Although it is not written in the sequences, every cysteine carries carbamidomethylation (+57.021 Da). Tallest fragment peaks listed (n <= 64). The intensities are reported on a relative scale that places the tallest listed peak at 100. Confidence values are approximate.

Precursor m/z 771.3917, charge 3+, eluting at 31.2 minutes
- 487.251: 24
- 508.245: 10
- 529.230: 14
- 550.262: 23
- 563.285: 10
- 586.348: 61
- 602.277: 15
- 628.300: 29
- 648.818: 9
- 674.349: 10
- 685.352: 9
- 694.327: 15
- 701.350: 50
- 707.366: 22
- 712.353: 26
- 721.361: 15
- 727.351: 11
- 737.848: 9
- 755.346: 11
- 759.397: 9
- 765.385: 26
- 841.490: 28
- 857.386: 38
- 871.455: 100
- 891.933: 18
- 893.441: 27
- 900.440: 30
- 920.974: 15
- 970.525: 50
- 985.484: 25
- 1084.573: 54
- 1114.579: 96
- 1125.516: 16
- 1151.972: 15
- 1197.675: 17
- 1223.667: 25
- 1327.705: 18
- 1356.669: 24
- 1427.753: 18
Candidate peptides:
* KESYWYKNVGSVVAVDQDPK (prob. 99%)
Modified residues: none; Chemical formula: C105H158N26O33; Error: +2.1 ppm; Intensity explained: 56%; Bond coverage: 12 of 19; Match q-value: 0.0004; Neutral mass: 2311.153 Da; Residues whose order the peaks leave open: K1-Y4, V13-A14, Q17-K20
Peak identities: 871.455: y8, 1114.579: y11, 701.350: y6, 970.525: y9, 857.386: b6, 628.300: b10++, 712.353: b12-H2O++, 765.385: prec-H2O+++, 985.484: b7, 487.251: y4, 550.262: b8++, 1327.705: y13, 602.277: y5, 694.327: b5, 721.361: b12++, 755.346: y7-NH3, 508.245: b4

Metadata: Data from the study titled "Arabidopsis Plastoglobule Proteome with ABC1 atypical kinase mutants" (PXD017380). In terms of species, the sample is from Arabidopsis thaliana. The sample: strain: Col-0; time: 2.5 weeks growth; medium: soil, 16 hour photoperiod. Proteolytic enzyme: trypsin. Instrument of acquisition: Q Exactive.